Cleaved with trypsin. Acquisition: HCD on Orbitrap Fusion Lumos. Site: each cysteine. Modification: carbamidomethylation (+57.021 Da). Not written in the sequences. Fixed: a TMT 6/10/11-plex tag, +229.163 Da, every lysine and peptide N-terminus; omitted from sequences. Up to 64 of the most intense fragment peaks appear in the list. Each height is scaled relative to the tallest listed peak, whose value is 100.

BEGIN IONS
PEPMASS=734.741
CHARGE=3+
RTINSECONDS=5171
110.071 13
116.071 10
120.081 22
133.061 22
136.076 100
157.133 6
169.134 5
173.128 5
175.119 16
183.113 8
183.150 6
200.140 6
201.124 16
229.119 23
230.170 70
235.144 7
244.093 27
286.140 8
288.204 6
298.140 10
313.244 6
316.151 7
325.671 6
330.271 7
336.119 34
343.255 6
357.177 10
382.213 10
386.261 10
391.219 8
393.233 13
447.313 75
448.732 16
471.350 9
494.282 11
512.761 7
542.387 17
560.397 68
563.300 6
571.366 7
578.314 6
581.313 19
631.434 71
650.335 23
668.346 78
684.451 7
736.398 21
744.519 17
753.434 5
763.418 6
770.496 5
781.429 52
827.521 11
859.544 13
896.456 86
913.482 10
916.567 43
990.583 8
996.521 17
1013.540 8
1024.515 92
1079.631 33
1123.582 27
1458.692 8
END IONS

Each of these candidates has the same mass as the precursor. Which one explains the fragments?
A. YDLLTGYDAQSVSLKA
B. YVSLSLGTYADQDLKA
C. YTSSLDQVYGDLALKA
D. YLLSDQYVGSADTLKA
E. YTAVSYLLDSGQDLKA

Option C, YTSSLDQVYGDLALKA. How many b and y ions match? 3 for A, 3 for B, 16 for C, 3 for D and 4 for E.

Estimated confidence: 99%
Identified fragments: 136.076 imm Y, 173.128 int. SL-CO, 183.113 int. SL-H2O, 201.124 int. SL, 229.119 int. LD, 230.170 whole tag, 244.093 int. DQ, 286.140 int. GDL, 298.140 int. SLD-H2O, 316.151 int. SLD, 336.119 int. YGD, 357.177 int. LDQ, 393.233 b1, 447.313 y2, 471.350 int. LK, 494.282 b2, 542.387 y3-H2O, 560.397 y3, 563.300 b3-H2O, 581.313 b3, 631.434 y4, 650.335 b4-H2O, 668.346 b4, 744.519 y5, 753.434 a5, 763.418 b5-H2O, 781.429 b5, 859.544 y6, 896.456 b6, 916.567 y7, 996.521 a7, 1024.515 b7, 1079.631 y8, 1123.582 b8, 1458.692 b11